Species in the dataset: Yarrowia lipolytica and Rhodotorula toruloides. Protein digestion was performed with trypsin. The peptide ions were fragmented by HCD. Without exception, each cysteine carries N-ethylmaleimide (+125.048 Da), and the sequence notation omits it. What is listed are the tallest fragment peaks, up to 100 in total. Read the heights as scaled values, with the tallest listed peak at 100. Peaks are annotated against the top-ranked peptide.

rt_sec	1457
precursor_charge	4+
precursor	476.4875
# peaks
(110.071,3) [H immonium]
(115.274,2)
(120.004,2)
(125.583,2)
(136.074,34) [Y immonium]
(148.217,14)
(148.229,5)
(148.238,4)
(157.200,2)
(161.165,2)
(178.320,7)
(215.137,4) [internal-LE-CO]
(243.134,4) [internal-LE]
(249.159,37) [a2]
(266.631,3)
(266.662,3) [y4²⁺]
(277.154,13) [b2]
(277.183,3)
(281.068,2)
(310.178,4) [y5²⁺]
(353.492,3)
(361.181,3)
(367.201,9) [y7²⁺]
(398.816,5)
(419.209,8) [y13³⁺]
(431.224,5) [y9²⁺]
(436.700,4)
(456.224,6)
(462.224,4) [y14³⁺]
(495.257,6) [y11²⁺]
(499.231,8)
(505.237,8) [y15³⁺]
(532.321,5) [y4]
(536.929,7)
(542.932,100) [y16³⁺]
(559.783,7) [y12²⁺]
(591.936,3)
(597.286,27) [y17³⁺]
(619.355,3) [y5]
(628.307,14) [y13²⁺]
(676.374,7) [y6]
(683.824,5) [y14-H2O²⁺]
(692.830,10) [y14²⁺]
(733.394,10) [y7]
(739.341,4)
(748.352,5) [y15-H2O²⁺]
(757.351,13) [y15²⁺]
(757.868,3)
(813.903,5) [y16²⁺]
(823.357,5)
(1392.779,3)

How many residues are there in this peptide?
18 amino acid residues.

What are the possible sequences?
LYLEEHEGAGAGGSTQRK
Confidence in the match: 0.99

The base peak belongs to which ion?
The ion y16³⁺ accounts for m/z 542.932: the last 16 residues (LEEHEGAGAGGSTQRK), charge 3+.